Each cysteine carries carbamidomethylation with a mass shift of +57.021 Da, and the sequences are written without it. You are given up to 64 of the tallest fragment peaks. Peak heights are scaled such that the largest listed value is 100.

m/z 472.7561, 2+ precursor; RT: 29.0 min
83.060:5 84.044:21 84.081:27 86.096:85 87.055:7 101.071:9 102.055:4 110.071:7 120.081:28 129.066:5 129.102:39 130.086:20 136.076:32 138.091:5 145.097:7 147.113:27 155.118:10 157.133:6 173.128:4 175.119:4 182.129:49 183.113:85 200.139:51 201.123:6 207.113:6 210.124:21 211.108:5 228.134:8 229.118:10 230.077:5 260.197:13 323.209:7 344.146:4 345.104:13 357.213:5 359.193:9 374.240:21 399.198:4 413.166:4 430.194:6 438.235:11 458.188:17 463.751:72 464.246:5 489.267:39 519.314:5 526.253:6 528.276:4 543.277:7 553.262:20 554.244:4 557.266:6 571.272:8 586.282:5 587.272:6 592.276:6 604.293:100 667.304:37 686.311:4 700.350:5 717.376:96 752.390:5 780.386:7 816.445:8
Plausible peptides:
1. QVLDDNLK - 99%
Intensity explained: 74%
Cleavages seen: 7 of 7
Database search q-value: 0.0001
From protein: ALBINO3-like protein 1 (KIW84_052808, A0A9D4WQV0)
Order not fixed by the main ion series: none
Fragment assignments: immonium Q-NH3 at 84.044; immonium K-NH3 at 84.081; immonium L/I at 86.096; immonium N at 87.055; a1 at 101.071; y1-H2O at 129.102; y1-NH3 at 130.086; y1 at 147.113; a2 at 200.139; int. LD-CO at 201.123; b2-H2O at 210.124; b2-NH3 at 211.108; b2 at 228.134; int. LD at 229.118; int. DN at 230.077; y2 at 260.197; b3-H2O at 323.209; int. LDD at 344.146; int. DDN at 345.104; y3-NH3 at 357.213; y6 2+ at 359.193; y3 at 374.240; b4-H2O at 438.235; int. LDDN at 458.188; p-H2O 2+ at 463.751; p-NH3 2+ at 464.246; y4 at 489.267; a5 at 543.277; b5-H2O at 553.262; b5-NH3 at 554.244; b5 at 571.272; y5-H2O at 586.282; y5-NH3 at 587.272; y5 at 604.293; b6-H2O at 667.304; y6-NH3 at 700.350; y6 at 717.376; b7-H2O at 780.386; y7 at 816.445

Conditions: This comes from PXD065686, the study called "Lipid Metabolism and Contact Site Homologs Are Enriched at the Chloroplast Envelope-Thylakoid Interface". Sample origin: Lathyrus oleraceus. Conditions of this sample: material: chloroplast membrane fraction; extract: sucrose gradient membrane fraction, in-gel tryptic digest. Peptides were generated by digestion with trypsin. Spectra were acquired on Orbitrap Eclipse.